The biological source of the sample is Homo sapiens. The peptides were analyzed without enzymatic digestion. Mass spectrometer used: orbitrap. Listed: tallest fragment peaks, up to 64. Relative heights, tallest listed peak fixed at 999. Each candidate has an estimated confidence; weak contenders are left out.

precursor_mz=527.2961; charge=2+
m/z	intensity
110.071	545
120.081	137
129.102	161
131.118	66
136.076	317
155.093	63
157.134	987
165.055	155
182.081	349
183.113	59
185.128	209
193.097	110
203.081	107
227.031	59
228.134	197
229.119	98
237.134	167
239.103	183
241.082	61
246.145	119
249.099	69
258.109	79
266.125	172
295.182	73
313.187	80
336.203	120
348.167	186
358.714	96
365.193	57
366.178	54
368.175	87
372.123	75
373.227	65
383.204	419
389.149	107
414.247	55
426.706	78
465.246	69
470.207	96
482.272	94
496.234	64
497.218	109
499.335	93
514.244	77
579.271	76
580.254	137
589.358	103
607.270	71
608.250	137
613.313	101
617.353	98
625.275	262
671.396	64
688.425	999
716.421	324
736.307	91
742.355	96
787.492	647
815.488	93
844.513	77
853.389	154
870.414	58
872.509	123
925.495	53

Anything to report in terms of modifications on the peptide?
No, none to report.

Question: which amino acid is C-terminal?
Tyrosine (Y).

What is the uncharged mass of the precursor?
The neutral mass is 1052.578 Da, from (m/z − 1.00728) × 2.

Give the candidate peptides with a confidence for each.
KQRGFVVGY (prob. 99%)

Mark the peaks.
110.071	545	?
120.081	137	imm. F
129.102	161	?
131.118	66	?
136.076	317	imm. Y
155.093	63	?
157.134	987	?
165.055	155	?
182.081	349	y1
183.113	59	?
185.128	209	?
193.097	110	?
203.081	107	?
227.031	59	?
228.134	197	?
229.119	98	?
237.134	167	?
239.103	183	y2
241.082	61	?
246.145	119	?
249.099	69	?
258.109	79	?
266.125	172	?
295.182	73	?
313.187	80	?
336.203	120	?
348.167	186	?
358.714	96	b6 2+
365.193	57	?
366.178	54	?
368.175	87	?
372.123	75	?
373.227	65	?
383.204	419	?
389.149	107	?
414.247	55	?
426.706	78	?
465.246	69	?
470.207	96	?
482.272	94	?
496.234	64	?
497.218	109	?
499.335	93	?
514.244	77	?
579.271	76	?
580.254	137	?
589.358	103	a5
607.270	71	?
608.250	137	?
613.313	101	?
617.353	98	b5
625.275	262	?
671.396	64	?
688.425	999	a6
716.421	324	b6
736.307	91	?
742.355	96	?
787.492	647	a7
815.488	93	b7
844.513	77	a8
853.389	154	?
870.414	58	?
872.509	123	b8
925.495	53	y8

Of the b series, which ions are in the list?
b5, b6, b7 and b8.

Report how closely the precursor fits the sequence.
Expected m/z 527.2956; deviation +0.9 ppm.